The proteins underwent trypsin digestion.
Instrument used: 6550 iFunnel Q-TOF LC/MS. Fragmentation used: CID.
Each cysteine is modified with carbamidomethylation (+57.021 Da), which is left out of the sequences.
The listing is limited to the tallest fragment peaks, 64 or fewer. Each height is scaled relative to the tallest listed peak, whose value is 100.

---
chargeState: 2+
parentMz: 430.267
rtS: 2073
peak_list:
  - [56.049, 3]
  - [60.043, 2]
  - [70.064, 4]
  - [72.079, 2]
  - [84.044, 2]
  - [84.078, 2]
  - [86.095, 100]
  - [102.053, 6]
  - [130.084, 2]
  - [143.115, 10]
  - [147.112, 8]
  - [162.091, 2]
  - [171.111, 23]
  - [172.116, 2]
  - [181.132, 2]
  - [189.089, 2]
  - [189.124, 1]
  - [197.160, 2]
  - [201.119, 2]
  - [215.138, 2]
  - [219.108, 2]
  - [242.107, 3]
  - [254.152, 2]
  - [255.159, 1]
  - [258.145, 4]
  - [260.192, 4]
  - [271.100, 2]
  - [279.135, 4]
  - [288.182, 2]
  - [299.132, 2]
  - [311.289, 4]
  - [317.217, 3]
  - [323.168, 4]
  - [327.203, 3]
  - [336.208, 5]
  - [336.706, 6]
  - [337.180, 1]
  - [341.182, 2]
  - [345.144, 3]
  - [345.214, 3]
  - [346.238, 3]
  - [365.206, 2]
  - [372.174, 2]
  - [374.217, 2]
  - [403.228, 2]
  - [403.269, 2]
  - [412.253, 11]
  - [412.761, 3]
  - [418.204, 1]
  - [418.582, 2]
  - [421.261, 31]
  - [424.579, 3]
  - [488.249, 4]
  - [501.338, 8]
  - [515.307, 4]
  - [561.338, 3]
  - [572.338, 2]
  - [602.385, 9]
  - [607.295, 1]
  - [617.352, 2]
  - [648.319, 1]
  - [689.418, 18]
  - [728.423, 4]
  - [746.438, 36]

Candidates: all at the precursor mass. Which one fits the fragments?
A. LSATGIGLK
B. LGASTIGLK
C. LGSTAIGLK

C - LGSTAIGLK. Per candidate, the matched b and y ions number 4 for A, 7 for B and 10 for C.

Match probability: 0.99
Explained peaks: 86.095: L/I immonium, 130.084: y1-NH3, 143.115: a2, 147.112: y1, 171.111: b2, 172.116: b2 13C, 258.145: b3, 260.192: y2, 317.217: y3, 336.208: y7-H2O(2+), 341.182: b4-H2O, 345.214: y7(2+), 365.206: y8-NH3(2+), 421.261: precursor-H2O(2+), 501.338: y5, 602.385: y6, 689.418: y7, 728.423: y8-H2O, 746.438: y8